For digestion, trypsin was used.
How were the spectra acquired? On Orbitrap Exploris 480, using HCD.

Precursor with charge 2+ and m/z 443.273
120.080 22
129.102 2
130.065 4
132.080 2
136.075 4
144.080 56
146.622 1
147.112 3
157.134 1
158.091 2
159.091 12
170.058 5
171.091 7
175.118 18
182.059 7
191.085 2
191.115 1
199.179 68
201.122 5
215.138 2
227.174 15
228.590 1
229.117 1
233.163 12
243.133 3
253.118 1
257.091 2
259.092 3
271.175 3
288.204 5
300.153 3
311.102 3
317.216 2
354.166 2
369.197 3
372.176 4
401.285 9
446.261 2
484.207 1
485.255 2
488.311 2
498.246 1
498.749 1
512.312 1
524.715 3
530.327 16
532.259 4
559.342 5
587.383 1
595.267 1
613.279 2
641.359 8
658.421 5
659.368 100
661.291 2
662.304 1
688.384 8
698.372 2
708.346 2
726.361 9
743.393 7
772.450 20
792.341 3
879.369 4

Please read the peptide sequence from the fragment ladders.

The precursor, m/z 443.273 with charge state 2+, has neutral mass 884.531 Da.

y ladder as read from the C-terminus, with water plus a proton (19.018) as the base:
y1 175.118: +156.100 = R
y2 288.204: +113.086 = L/I
y3 401.285: +113.081 = L/I
y4 530.327: +129.042 = E
y5 659.368: +129.041 = E
y6 772.450: +113.082 = L/I
Remaining mass between the last y ion and MH+: 113.09 = L/I

b series | from N-terminus | start H+ (1.007):
b2 227.174: +226.167 = maybe L/I + L/I
b4 485.255: +258.081 = maybe E + E
Delta (MH+ - H2O - last b): 382.27 = residues left unassigned

matched_peptide = LIEELLR; calculated_mass = 884.533 Da. Note that the steps do not separate L from I.

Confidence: confident
Assigned peaks:
y1-NH3 158.091
y1 175.118
a2 199.179
internal IE-CO 215.138
b2 227.174
internal IE 243.133
internal EE 259.092
y2-NH3 271.175
y2 288.204
internal IEE-H2O 354.166
internal IEE 372.176
y3 401.285
b4 485.255
y4-H2O 512.312
y4 530.327
y5-H2O 641.359
y5 659.368
y6 772.450